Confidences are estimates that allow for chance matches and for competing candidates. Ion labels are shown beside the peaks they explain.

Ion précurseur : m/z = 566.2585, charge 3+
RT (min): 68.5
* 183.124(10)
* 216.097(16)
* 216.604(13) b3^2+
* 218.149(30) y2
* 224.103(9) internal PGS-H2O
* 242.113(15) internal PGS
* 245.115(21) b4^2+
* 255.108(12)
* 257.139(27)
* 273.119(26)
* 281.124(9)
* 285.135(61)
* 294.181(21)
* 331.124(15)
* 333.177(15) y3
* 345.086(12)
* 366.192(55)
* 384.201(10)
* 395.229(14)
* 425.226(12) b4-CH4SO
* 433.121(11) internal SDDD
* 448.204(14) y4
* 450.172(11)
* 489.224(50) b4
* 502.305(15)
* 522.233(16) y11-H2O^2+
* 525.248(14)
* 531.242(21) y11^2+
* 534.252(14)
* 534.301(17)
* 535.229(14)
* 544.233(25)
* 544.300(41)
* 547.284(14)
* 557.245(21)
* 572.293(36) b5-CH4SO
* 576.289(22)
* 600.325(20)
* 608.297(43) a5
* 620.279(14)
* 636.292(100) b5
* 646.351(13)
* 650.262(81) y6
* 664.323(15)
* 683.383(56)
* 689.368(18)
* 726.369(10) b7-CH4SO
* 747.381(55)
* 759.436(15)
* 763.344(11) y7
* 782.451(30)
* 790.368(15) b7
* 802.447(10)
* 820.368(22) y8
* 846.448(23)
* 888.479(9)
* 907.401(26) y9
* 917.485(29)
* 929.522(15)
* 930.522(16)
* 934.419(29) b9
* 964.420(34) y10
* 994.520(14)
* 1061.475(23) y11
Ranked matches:
  RM[+15.9949]QGFPGSGISDDDAK, confident
PTMs: oxidation on M2; Error: +0.8 ppm; Explained intensity: 44%; Bond coverage: 11 of 15; Taxon: Chlorobaculum tepidum; Observed mass: 1695.754 Da; Residues whose order the peaks leave open: R1-Q3, S11-D12, A15-K16

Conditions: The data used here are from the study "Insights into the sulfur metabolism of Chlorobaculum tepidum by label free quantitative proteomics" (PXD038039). The sample derives from Chlorobaculum tepidum TLS. Conditions of this sample: material: whole cell lysate; time: 40 hours post incubation. Enzyme: trypsin. Peptide fragmentation: HCD.